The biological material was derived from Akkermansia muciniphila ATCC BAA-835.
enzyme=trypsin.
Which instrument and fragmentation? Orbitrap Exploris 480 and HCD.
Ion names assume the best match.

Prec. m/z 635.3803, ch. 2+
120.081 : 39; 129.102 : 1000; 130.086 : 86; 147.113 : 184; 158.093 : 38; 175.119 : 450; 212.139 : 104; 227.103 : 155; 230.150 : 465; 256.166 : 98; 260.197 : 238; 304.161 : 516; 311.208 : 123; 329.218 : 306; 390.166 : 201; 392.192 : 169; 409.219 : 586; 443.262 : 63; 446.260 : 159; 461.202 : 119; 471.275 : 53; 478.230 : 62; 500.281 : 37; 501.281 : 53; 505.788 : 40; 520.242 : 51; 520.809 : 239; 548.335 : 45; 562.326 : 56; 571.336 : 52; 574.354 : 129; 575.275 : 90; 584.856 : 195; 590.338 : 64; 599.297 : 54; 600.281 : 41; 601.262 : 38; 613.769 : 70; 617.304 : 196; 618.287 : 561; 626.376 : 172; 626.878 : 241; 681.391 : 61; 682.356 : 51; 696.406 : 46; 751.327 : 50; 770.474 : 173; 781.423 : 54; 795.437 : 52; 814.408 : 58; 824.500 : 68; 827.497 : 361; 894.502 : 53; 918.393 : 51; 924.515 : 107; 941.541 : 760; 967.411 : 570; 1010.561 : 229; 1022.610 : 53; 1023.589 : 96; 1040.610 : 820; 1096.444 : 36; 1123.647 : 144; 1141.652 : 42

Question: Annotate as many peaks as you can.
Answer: 129.102 (y1-H2O), 130.086 (y1-NH3), 147.113 (y1), 212.139 (b2-H2O), 230.150 (b2), 260.197 (y2), 311.208 (b3-H2O), 329.218 (b3), 443.262 (b4), 446.260 (y4), 471.275 (y9++), 500.281 (b5), 505.788 (b10++), 520.809 (y10++), 562.326 (b11++), 574.354 (y5), 584.856 (y11++), 626.376 (parent-H2O++), 626.878 (parent-H2O++ isotope), 696.406 (b7), 770.474 (y7), 824.500 (b8), 827.497 (y8), 924.515 (y9-NH3), 941.541 (y9), 1010.561 (b10), 1023.589 (y10-NH3), 1040.610 (y10), 1123.647 (b11)

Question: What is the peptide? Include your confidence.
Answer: TKVNGPVKGELK - secure

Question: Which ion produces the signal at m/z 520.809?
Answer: m/z 520.809 corresponds to y10++, i.e. the last 10 residues (VNGPVKGELK), charge 2+.

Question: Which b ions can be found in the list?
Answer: b2, b3, b4, b5, b7, b8, b10 and b11.

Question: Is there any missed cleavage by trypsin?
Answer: 2, located after K2 and K8.